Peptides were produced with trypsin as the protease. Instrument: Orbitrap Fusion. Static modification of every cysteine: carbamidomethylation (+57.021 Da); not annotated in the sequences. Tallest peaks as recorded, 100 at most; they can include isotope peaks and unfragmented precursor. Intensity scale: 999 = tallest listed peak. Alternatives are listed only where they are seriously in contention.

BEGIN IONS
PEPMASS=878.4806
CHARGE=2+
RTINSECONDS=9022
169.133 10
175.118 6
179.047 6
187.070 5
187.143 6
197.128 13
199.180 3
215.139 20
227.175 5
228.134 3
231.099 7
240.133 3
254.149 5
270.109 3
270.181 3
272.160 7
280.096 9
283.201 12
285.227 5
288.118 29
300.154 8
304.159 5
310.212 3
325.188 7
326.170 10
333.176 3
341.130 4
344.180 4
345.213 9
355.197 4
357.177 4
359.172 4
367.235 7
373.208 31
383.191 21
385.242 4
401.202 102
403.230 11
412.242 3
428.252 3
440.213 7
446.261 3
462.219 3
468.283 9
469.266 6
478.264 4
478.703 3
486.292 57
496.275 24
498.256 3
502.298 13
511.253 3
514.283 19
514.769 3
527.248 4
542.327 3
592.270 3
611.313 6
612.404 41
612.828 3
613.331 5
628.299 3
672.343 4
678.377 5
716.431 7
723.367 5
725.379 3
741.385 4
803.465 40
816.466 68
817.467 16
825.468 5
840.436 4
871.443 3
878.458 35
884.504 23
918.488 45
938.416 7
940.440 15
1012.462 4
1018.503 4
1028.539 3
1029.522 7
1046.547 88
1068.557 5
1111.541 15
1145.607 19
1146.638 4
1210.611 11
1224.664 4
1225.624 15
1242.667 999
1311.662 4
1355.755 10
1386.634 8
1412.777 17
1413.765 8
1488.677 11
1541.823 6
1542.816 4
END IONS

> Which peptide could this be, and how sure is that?
ITEGIPVQDSTIVVER (very high)

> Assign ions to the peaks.
y1+ at 175.118, EG internal at 187.070, a2+ at 187.143, b2-H2O+ at 197.128, b2+ at 215.139, VQ internal at 228.134, TE internal at 231.099, TEG-H2O internal at 270.109, TEG internal at 288.118, EGI internal at 300.154, y2+ at 304.159, IPV internal at 310.212, PVQ internal at 325.188, b3-H2O+ at 326.170, b3+ at 344.180, GIPV internal at 367.235, a4+ at 373.208, b4-H2O+ at 383.191, b4+ at 401.202, y3+ at 403.230, PVQD internal at 440.213, a5+ at 486.292, b5-H2O+ at 496.275, y4+ at 502.298, b5+ at 514.283, y9-H2O++ at 514.769, PVQDS internal at 527.248, y11-H2O++ at 612.828, y12++ at 678.377, y6+ at 716.431, y7+ at 803.465, y8+ at 918.488, y9-H2O+ at 1028.539, y9-NH3+ at 1029.522, y9+ at 1046.547, y10+ at 1145.607, y11-H2O+ at 1224.664, y11+ at 1242.667, y12+ at 1355.755, y13+ at 1412.777, y14+ at 1541.823, y14+ iso1 at 1542.816